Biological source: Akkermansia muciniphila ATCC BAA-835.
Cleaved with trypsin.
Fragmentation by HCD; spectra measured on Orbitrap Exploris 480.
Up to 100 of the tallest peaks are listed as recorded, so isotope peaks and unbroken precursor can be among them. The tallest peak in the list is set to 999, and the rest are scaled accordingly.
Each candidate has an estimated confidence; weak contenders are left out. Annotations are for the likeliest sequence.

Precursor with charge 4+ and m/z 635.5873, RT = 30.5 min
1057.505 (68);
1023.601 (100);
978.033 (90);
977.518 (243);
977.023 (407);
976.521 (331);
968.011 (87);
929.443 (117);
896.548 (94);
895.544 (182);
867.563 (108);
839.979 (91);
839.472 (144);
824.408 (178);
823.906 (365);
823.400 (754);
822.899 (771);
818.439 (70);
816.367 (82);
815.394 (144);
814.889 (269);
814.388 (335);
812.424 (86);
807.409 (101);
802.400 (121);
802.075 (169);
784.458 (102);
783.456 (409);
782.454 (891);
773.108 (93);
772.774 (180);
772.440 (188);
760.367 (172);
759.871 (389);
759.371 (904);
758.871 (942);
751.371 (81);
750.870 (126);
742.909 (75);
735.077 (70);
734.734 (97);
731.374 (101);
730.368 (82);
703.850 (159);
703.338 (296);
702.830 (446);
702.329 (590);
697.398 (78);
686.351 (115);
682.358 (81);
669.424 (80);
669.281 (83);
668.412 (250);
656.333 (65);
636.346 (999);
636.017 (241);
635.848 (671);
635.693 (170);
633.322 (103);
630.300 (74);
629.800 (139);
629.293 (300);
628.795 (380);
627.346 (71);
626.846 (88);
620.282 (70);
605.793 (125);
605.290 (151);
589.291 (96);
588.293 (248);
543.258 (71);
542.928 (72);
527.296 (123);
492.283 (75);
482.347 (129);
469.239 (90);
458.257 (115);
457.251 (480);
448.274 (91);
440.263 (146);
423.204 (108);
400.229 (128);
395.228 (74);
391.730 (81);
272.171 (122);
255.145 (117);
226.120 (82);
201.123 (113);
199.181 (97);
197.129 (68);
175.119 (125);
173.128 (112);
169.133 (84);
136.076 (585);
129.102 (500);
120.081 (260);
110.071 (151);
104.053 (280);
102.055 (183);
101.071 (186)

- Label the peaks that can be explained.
  175.12 → y(1) +R
272.17 → y(2) +P
400.23 → y(4) +GA
457.25 → y(5) +G
588.29 → y(6) +M
628.80 → y(13)++
702.33 → y(14)++ +F
758.87 → y(15)++ +L
822.90 → y(16)++ +Q
482.35 → b(4)
668.41 → b(6) +GE
782.45 → b(7) +N
391.73 → b(7)++
895.54 → b(8) +I
448.27 → b(8)++
1023.60 → b(9) +Q
976.52 → b(18)++
255.15 → y(2)-NH3
620.28 → y(13)-NH3++
814.39 → y(16)-NH3++
968.01 → b(18)-NH3++
226.12 → internal-GAP
101.07 → Q immonium
102.06 → E immonium
104.05 → M immonium
120.08 → F immonium
458.26 → y(5) 13C
589.29 → y(6) 13C
629.29 → y(13)++ 13C
629.80 → y(13)++ 13C2
630.30 → y(13)++ 13C3
702.83 → y(14)++ 13C
703.34 → y(14)++ 13C2
759.37 → y(15)++ 13C
759.87 → y(15)++ 13C2
760.37 → y(15)++ 13C3
783.46 → b(7) 13C
784.46 → b(7) 13C2
814.89 → y(16)-NH3++ 13C
815.39 → y(16)-NH3++ 13C2
823.40 → y(16)++ 13C
823.91 → y(16)++ 13C2
824.41 → y(16)++ 13C3
896.55 → b(8) 13C
977.02 → b(18)++ 13C
977.52 → b(18)++ 13C2

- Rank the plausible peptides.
  LRVIGENIQLFPRGGEGDMGGAPR
Estimated confidence: very high, 99%

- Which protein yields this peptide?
  Single-stranded DNA-binding protein (Amuc_1863, B2UN66), residues 98 to 121.

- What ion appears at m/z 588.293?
  That's y(6) at m/z 588.293, in other words the last 6 residues (MGGAPR), charge 1+.